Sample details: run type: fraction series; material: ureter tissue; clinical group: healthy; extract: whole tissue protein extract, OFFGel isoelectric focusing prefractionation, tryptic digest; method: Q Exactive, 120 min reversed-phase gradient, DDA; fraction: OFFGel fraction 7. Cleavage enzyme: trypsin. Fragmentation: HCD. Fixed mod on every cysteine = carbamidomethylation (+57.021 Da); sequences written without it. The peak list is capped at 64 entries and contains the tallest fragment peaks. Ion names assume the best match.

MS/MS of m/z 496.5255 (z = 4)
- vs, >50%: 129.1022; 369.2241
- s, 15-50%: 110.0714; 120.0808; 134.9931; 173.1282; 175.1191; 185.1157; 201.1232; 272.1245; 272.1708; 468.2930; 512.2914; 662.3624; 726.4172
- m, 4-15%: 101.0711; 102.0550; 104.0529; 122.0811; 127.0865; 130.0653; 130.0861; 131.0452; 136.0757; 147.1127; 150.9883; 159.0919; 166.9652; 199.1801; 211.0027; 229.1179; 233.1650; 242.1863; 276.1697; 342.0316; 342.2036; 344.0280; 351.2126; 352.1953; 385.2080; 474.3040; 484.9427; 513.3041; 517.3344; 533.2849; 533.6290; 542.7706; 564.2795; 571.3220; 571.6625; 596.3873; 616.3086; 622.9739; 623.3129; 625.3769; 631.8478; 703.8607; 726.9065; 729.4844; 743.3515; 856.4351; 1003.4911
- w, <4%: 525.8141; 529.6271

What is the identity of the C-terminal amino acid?
Arginine (R)

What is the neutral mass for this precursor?
Neutral mass = 4 × (m/z − 1.00728) = 1982.073 Da.

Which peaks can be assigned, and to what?
175.12 = y1, 272.17 = y2, 369.22 = y3, 185.12 = y3++, 468.29 = y4, 596.39 = y5, 525.81 = y9++, 662.36 = y12++, 533.63 = y14+++, 571.32 = y15+++, 272.12 = b2, 385.21 = b3, 564.28 = b10++, 351.21 = y3-H2O, 352.20 = y3-NH3, 131.05 = a1, 242.19 = internal-LK, 276.17 = internal-FK, 110.07 = Imm-H, 120.08 = Imm-F

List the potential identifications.
  [Carbamyl]-DLLFKDSAHGFLKVPPR - 0.99

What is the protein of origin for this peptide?
Serotransferrin (TF, P02787), residues 311 to 327.

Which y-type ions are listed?
y1, y2, y3, y4, y5, y9, y12, y14 and y15.

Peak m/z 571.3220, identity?
Ion: y15+++. m/z: 571.3220. Corresponds to the last 15 residues (LFKDSAHGFLKVPPR), charge 3+.

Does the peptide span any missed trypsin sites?
The count is 2, after K5 and K13.